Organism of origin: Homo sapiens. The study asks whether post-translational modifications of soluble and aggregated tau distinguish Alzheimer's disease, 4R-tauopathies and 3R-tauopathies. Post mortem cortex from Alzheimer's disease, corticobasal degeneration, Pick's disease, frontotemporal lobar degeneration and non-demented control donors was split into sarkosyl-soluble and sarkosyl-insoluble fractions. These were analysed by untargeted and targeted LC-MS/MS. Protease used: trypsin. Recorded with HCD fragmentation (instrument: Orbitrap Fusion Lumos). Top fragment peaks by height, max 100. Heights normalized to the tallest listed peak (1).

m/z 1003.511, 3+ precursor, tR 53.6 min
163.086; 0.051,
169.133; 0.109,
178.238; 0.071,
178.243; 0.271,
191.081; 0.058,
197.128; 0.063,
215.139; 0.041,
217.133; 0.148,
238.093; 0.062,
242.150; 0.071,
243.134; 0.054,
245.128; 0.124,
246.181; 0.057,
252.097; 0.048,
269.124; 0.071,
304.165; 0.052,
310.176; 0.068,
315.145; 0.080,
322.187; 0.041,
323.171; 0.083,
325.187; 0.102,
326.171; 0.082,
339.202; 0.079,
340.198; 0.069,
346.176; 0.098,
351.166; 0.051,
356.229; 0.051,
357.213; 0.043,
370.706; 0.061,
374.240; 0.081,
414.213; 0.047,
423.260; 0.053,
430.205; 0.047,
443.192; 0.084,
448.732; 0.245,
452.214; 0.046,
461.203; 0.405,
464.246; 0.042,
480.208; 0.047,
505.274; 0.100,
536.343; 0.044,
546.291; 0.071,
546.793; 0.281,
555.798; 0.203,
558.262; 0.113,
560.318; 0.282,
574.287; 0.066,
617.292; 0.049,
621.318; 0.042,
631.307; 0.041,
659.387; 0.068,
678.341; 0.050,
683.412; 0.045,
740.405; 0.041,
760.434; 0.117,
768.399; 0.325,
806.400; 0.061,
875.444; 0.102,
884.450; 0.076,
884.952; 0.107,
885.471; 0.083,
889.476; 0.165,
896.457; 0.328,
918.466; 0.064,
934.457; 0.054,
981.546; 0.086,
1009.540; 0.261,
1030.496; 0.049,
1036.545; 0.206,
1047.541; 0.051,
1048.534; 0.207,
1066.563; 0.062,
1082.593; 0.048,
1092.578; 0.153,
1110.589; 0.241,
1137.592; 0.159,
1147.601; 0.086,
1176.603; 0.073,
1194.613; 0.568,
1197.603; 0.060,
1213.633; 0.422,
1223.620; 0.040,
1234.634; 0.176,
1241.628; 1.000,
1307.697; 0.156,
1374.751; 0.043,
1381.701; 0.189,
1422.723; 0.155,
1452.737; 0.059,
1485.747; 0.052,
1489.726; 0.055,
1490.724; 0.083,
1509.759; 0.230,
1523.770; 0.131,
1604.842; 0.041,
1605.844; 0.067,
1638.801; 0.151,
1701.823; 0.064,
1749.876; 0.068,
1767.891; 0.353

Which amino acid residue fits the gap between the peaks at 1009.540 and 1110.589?
Difference 101.049, in line with threonine (T) (residue mass 101.048).

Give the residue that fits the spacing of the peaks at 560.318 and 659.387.
Taking the difference yields 99.069, in agreement with valine (V), residue mass 99.068.

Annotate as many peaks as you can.
246.181 y2 | 374.240 y3 | 560.318 y4 | 659.387 y5 | 760.434 y6 | 889.476 y7 | 1036.545 y8 | 1137.592 y9 | 1194.613 y10 | 1307.697 y11 | 1422.723 y12 | 1523.770 y13 | 1767.891 y15 | 884.450 y15++ | 430.205 b4 | 558.262 b5 | 768.399 b7 | 896.457 b8 | 448.732 b8++ | 1009.540 b9 | 505.274 b9++ | 1110.589 b10 | 555.798 b10++ | 1241.628 b11 | 621.318 b11++ | 1485.747 b13 | 1701.823 b15 | 356.229 y3-H2O | 357.213 y3-NH3 | 1176.603 y10-H2O | 1749.876 y15-H2O | 875.444 y15-H2O++ | 1452.737 y25-NH3++ | 1092.578 b10-H2O | 546.793 b10-H2O++ | 1223.620 b11-H2O | 740.405 a7 | 981.546 a9 | 1082.593 a10 | 1213.633 a11 | 197.128 int IT-H2O | 215.139 int IT | 217.133 int PF-CO | 242.150 int IQ | 245.128 int PF | 315.145 int WQ | 339.202 int QPI | 346.176 int PFT | 414.213 int VWQ | 461.203 int PFTD | 574.287 int PFTDI | 631.307 int PFTDIG | 884.952 y15++ isotope

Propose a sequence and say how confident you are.
SGERQPIQITMPFTDIGTFETVWQVK, 99%